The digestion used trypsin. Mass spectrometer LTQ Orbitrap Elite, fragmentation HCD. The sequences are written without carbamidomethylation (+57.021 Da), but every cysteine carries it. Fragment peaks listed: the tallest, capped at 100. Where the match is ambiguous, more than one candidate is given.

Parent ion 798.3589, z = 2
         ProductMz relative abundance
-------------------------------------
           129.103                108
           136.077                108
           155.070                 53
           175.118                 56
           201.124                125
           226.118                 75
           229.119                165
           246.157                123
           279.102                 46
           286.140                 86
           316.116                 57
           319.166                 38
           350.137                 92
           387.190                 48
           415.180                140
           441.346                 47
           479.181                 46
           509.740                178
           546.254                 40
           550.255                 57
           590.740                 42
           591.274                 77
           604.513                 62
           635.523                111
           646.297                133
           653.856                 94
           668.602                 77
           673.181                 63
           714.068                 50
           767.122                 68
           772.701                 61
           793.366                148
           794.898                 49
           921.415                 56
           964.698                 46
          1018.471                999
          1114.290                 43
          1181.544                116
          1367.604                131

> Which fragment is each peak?
- 175.118: y1 +R
- 246.157: y2 +A
- 646.297: y6
- 793.366: y7 +F
- 921.415: y8 +Q
- 1018.471: y9 +P
- 509.740: y9++
- 1181.544: y10 +Y
- 591.274: y10++
- 1367.604: y12 +GE
- 229.119: b2 +VE
- 286.140: b3 +G
- 415.180: b4 +E
- 201.124: a2
- 387.190: a4
- 226.118: internal PQ
- 316.116: internal EGE
- 350.137: internal GEY
- 479.181: internal EGEY
- 136.077: Y immonium

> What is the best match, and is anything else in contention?
VEGEYPQFGNNDAR
Est. probability: 0.99

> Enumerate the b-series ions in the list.
b2, b3 and b4.